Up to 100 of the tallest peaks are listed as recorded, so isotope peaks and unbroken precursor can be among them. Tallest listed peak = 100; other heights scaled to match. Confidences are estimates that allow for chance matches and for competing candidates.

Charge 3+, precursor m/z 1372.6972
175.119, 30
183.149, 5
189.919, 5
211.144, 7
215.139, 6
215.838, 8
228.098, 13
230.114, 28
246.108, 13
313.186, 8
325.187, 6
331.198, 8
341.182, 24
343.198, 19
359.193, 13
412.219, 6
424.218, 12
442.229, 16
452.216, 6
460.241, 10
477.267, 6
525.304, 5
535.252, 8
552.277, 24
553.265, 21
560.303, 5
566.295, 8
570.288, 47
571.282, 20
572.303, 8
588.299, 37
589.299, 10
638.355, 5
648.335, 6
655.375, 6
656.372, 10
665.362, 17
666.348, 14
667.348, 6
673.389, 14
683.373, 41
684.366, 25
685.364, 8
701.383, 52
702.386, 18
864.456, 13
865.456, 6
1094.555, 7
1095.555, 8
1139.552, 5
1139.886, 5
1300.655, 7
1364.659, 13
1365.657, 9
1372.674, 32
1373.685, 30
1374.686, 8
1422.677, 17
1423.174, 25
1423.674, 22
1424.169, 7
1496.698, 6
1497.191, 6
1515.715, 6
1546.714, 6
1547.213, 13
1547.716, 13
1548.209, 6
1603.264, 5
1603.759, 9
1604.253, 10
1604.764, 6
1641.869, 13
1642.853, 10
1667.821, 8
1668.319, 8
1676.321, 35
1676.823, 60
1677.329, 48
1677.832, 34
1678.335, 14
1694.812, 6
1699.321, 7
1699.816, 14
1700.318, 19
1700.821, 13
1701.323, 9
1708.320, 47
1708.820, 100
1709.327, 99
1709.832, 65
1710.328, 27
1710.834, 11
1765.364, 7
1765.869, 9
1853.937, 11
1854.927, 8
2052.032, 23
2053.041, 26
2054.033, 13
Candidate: TGSITQIPILTM[Oxidation]PNDDITHPTPDLTGYITEGQIYIDR
Assignment confidence: 99%
PTMs: oxidation on M12
Molecular formula: C181H287N45O62S
Bonds covered: 15 of 36
Species: Brachypodium distachyon
Precursor neutral mass: 4115.070 Da
Marked peaks: 175.119: y_1 | 566.295: y_4 | 864.456: y_7 | 1094.555: y_9 | 1641.869: y_14 | 1853.937: y_16 | 2052.032: y_18 | 1422.677: y_25++ | 1546.714: y_27++ | 1603.264: y_28++ | 1708.320: y_30++ | 246.108: b_3 | 359.193: b_4 | 460.241: b_5 | 588.299: b_6 | 701.383: b_7 | 424.218: y_7-NH3++ | 1699.321: y_30-H2O++ | 228.098: b_3-H2O | 341.182: b_4-H2O | 442.229: b_5-H2O | 570.288: b_6-H2O | 571.282: b_6-NH3 | 683.373: b_7-H2O | 684.366: b_7-NH3 | 1364.659: b_26-H2O++ | 331.198: a_4 | 560.303: a_6 | 673.389: a_7 | 183.149: IP-CO internal | 211.144: IP internal | 215.139: IT internal | 230.114: TQ internal | 325.187: ITQ-H2O internal | 343.198: ITQ internal | 589.299: b_6 13C | 685.364: b_7-NH3 13C | 702.386: b_7 13C | 865.456: y_7 13C | 1095.555: y_9 13C | 1423.174: y_25++ 13C | 1423.674: y_25++ 13C2 | 1424.169: y_25++ 13C3 | 1547.213: y_27++ 13C | 1547.716: y_27++ 13C2 | 1548.209: y_27++ 13C3 | 1603.759: y_28++ 13C | 1604.253: y_28++ 13C2 | 1604.764: y_28++ 13C3 | 1699.816: y_30-H2O++ 13C | 1700.318: y_30-H2O++ 13C2 | 1700.821: y_30-H2O++ 13C3 | 1708.820: y_30++ 13C | 1709.327: y_30++ 13C2 | 1709.832: y_30++ 13C3 | 1854.927: y_16 13C | 2053.041: y_18 13C | 2054.033: y_18 13C2

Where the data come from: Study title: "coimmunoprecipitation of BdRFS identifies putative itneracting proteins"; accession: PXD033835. The sample comes from Brachypodium distachyon. Sample conditions: material: leaf; health: healthy; extract: co-immunoprecipitation eluate, in-gel trypsin digest. Protease for the digest: trypsin. MS2 spectra: HCD, acquired on Q Exactive HF.